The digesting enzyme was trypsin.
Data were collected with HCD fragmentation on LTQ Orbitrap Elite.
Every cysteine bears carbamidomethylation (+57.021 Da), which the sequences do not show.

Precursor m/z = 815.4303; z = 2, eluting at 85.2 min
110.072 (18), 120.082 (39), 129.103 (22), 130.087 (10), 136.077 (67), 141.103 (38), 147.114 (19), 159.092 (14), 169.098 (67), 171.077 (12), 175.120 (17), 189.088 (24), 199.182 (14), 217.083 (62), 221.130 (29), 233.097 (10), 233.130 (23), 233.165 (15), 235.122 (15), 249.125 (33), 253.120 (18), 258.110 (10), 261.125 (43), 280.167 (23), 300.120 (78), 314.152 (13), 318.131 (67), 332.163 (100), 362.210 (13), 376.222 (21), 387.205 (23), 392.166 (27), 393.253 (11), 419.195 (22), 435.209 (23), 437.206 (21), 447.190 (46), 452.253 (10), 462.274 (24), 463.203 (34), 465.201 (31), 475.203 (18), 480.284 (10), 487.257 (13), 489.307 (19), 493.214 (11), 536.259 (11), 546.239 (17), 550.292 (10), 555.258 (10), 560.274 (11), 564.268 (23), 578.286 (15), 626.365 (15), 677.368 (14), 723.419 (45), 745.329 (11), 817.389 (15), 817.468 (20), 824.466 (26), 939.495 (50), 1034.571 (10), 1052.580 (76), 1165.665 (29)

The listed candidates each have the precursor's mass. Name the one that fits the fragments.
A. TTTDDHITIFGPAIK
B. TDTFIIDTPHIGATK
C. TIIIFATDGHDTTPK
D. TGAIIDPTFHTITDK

Option B: TDTFIIDTPHIGATK. b and y ions that find a matching peak: 1 for A, 14 for B, 1 for C and 1 for D.

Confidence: near certain
Matched peaks: b3-H2O = 300.120; y10 = 1052.580; b3 = 318.131; b2 = 217.083; y9 = 939.495; b4-H2O = 447.190; y7 = 723.419; imm(F) = 120.082; int(TF) = 249.125; b4 = 465.201; y11 = 1165.665; int(TF-CO) = 221.130; y8 = 824.466; a2 = 189.088; y1-H2O = 129.103; a4 = 437.206; y4 = 376.222; y5 = 489.307; y1 = 147.114; imm(H) = 110.072; int(PH) = 235.122; y6 = 626.365; b5 = 578.286; y7^2+ = 362.210; b5-H2O = 560.274; y1-NH3 = 130.087; a5 = 550.292; y10-H2O = 1034.571